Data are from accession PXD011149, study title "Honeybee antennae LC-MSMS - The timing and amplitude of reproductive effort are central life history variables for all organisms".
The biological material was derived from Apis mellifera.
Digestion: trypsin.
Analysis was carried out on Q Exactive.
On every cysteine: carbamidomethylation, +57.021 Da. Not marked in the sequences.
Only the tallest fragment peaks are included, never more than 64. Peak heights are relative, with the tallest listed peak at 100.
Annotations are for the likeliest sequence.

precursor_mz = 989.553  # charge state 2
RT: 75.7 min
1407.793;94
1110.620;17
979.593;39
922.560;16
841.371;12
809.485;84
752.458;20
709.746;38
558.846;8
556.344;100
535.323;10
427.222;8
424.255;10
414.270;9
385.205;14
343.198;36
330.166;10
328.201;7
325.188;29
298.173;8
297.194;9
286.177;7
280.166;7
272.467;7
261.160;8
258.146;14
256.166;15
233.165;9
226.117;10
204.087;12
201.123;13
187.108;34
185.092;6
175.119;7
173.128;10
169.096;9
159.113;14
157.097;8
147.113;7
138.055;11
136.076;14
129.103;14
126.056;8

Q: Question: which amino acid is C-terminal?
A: Lysine, i.e. K.

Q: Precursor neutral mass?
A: 1977.091 Da, where the mass equals 2 times (m/z − 1.00728).

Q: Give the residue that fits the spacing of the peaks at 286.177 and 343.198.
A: Peak-to-peak difference 57.021; matches glycine (G), residue mass 57.021.

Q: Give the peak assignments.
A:
147.113 → y_1+ +K
556.344 → y_5+
752.458 → y_7+ +PV
809.485 → y_8+ +G
922.560 → y_9+ +I
979.593 → y_10+ +G
1110.620 → y_11+ +M
1407.793 → y_14+ +PSI
187.108 → b_2+ +SV
286.177 → b_3+ +V
343.198 → b_4+ +G
129.103 → y_1-H2O+
258.146 → y_2-NH3+
169.096 → b_2-H2O+
325.188 → b_4-H2O+
424.255 → b_5-H2O+
159.113 → a_2+
157.097 → internal VG
173.128 → internal SI-CO
185.092 → internal PS
201.123 → internal SI
256.166 → internal VVG
280.166 → internal PSI-H2O
298.173 → internal PSI
385.205 → internal VGVE

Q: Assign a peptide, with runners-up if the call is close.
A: {"SVVGVEPSIMGIGPVPAIQK": "high, 99%"}